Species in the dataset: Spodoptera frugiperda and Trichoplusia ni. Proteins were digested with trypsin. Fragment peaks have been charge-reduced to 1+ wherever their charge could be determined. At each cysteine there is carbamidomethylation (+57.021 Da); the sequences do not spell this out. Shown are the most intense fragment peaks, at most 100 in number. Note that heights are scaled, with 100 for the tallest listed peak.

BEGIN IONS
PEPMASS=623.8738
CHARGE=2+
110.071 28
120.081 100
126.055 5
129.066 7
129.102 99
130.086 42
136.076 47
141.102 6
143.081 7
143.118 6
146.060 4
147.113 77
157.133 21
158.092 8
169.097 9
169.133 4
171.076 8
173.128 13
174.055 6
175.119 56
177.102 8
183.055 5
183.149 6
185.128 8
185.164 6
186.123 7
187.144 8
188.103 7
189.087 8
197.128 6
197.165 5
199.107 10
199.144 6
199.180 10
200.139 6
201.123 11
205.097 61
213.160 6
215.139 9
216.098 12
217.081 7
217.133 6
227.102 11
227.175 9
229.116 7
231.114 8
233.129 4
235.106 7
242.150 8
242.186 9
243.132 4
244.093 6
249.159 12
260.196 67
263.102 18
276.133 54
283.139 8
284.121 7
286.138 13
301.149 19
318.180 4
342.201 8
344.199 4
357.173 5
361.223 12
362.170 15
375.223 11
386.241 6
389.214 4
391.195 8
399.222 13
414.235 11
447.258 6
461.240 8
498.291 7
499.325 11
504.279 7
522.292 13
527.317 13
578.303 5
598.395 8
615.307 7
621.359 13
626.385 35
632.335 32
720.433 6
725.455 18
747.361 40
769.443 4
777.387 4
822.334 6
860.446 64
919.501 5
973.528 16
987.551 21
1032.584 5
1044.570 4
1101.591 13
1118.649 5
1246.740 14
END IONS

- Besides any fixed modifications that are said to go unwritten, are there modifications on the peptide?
  No modification to report.

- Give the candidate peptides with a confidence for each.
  {"KGDLLVVFDIK": "confident"}

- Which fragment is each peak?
  Imm-F 120.081 | y1-18 129.102 | y1-17 130.086 | y1 147.113 | b2-17 169.097 | b2 186.123 | y2-18 242.186 | y2 260.196 | b3-18 283.139 | b3-17 284.121 | int GDL 286.138 | b3 301.149 | int DLL 342.201 | int VFD 362.170 | y3 375.223 | a4 386.241 | int GDLL 399.222 | b4 414.235 | int VVFD 461.240 | a5 499.325 | y4-18 504.279 | y4 522.292 | b5 527.317 | a6 598.395 | y5 621.359 | b6 626.385 | y6 720.433 | b7 725.455 | b9 987.551 | y10 1118.649 | prec 1246.740